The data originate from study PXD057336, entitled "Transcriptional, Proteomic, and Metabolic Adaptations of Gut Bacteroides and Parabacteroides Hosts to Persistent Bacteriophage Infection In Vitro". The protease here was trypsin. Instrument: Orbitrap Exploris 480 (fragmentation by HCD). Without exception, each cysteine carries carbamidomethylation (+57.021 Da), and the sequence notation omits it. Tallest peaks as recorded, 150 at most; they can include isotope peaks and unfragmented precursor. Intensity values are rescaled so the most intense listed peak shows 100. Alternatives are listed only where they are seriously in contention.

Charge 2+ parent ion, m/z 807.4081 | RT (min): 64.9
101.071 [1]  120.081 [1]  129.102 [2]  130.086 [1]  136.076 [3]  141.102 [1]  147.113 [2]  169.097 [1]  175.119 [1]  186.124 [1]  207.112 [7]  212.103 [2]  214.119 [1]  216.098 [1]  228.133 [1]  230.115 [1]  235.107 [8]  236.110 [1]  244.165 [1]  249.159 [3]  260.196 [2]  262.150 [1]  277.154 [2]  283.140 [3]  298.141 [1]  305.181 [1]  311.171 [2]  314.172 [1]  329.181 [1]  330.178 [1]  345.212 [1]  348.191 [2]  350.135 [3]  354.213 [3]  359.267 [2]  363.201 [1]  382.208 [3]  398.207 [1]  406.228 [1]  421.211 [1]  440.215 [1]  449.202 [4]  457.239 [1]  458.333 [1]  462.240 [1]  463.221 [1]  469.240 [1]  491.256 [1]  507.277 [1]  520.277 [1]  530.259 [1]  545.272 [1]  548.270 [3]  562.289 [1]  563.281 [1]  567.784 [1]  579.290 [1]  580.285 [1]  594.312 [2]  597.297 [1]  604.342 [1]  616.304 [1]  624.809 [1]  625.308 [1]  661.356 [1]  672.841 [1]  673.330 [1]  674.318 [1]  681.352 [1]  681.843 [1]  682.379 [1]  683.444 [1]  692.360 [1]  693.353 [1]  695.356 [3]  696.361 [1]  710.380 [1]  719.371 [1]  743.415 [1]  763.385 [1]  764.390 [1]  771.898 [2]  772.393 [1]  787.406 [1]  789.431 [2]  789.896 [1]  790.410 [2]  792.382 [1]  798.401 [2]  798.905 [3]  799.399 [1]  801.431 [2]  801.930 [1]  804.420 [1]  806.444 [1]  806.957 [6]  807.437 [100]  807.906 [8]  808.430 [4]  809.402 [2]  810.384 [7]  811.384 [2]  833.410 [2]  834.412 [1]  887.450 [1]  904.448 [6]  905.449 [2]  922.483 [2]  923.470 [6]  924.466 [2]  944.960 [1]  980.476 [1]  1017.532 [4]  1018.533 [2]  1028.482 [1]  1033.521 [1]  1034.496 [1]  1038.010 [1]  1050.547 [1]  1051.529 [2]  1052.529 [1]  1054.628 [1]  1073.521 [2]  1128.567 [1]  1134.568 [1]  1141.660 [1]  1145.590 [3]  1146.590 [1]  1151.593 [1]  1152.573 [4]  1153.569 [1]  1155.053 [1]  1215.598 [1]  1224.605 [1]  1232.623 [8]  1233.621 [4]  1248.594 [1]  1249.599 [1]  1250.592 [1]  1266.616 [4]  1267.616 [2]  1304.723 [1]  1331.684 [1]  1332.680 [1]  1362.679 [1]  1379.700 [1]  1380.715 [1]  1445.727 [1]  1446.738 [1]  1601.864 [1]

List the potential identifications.
APNVSQLANDIQTSR
Reliability: high, 90%

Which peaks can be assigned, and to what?
| m/z | ion |
|---|---|
| 1232.623 | y11 |
| 904.448 | y8 |
| 1017.532 | y9 |
| 1233.621 | y11 13C |
| 354.213 | a4 |
| 382.208 | b4 |
| 1145.590 | y10 |
| 798.905 | p-NH3++ |
| 283.140 | b3 |
| 833.410 | y7 |
| 905.449 | y8 13C |
| 311.171 | internal PNV |
| 771.898 | y14++ |
| 1018.533 | y9 13C |
| 798.401 | p-H2O++ |
| 1331.684 | y12 |
| 141.102 | a2 |
| 1445.727 | y13 |
| 604.342 | y5 |
| 772.393 | y14++ 13C |
| 169.097 | b2 |
| 175.119 | y1 |
| 1146.590 | y10 13C |
| 710.380 | b7 |
| 101.071 | immonium Q |
| 597.297 | b6 |
| 469.240 | b5 |
| 1332.680 | y12 13C |
| 491.256 | y4 |
| 363.201 | y3 |
| 719.371 | y6 |
| 1446.738 | y13 13C |
| 329.181 | internal SQL |
| 1215.598 | y11-NH3 |
| 834.412 | y7 13C |
| 693.353 | b7-NH3 |
| 1128.567 | y10-NH3 |
| 763.385 | y14-NH3++ |
| 579.290 | b6-H2O |
| 262.150 | y2 |

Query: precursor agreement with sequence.
With a calculated m/z of 807.4157, the error comes to -9.4 ppm.

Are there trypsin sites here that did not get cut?
None were missed.